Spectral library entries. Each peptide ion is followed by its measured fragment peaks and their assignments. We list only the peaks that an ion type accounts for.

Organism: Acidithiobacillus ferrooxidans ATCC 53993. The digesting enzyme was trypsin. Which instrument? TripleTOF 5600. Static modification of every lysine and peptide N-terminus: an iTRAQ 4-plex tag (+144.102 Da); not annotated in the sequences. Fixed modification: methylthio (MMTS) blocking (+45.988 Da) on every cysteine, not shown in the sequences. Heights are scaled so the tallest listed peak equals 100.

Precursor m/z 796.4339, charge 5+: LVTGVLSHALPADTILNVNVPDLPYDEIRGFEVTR
120.082	52	F immonium
136.078	28	Y immonium
175.119	30	y1
476.282	31	b8^2+
515.330	26	b4
568.342	29	b10^2+
614.390	61	b5
708.356	30	y6
727.490	27	b6
751.411	33	b14-18^2+
760.434	22	b14^2+
814.506	47	b7
847.424	21	y7-17
855.430	23	y14^2+
1022.599	100	b9
1106.577	23	y9
1135.679	49	b10
1418.798	30	b13
1481.744	29	y12
1594.819	56	y13
1806.881	67	y15
2020.017	23	y17
Certainty: 99%

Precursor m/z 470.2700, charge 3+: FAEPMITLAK
120.083	4	F immonium
264.185	13	a1
291.216	50	y1
292.178	33	b1
335.223	5	a2
345.228	6	y2-17
362.251	91	y2
363.216	18	b2
464.263	17	precursor-18^3+
475.335	23	y3
492.251	100	b3
576.376	25	y4
589.310	48	b4
689.471	4	y5
692.352	11	a5
720.345	30	b5
916.478	4	b7-18
Certainty: 99%